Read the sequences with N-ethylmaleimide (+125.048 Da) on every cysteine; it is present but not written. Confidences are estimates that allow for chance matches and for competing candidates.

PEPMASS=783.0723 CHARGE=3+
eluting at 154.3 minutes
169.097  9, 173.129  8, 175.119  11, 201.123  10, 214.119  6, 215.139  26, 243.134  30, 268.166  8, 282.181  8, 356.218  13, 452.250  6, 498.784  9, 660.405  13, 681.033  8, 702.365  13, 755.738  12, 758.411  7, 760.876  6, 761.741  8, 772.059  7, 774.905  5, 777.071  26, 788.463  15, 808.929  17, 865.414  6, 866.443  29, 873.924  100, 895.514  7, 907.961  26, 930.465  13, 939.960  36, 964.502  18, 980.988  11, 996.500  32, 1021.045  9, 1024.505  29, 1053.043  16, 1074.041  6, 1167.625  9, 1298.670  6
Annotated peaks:
- internal SL-CO, 173.13
- y1+, 175.12
- internal SL, 201.12
- a2+, 215.14
- b2+, 243.13
- b3+, 356.22
- y9++, 498.78
- y6+, 660.41
- y18+++, 702.37
- y13++, 758.41
- p-CH4SO+++, 761.74
- p-H2O+++, 777.07
- y7+, 788.46
- y14++, 808.93
- y15++, 866.44
- y16-CH4SO++, 907.96
- y16++, 939.96
- y17-CH4SO++, 964.50
- y17++, 996.50
- y18-CH4SO++, 1021.05
- y18++, 1053.04
Leading candidate: ELLLM[Oxidation]DTTFRDAHQSLLATR [99%]
Chemical formula: C101H167N29O33S
Calculated monoisotopic mass: 2346.2002 Da
Mass error: -2.2 ppm
Intensity explained: 59%
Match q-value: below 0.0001
Organism: Drosophila melanogaster
Precursor neutral mass: 2346.195 Da
Residues the ladder does not order: E1-L2, T8-D11, A12-H13, S15-T19

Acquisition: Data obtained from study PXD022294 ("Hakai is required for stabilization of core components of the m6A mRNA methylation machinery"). The sample under study is from Drosophila melanogaster. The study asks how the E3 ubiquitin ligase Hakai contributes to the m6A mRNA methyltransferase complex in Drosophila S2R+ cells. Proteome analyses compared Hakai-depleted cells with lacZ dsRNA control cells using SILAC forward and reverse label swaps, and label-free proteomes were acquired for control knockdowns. The protease used was trypsin. The spectra come from Q Exactive Plus, and fragmentation was by HCD.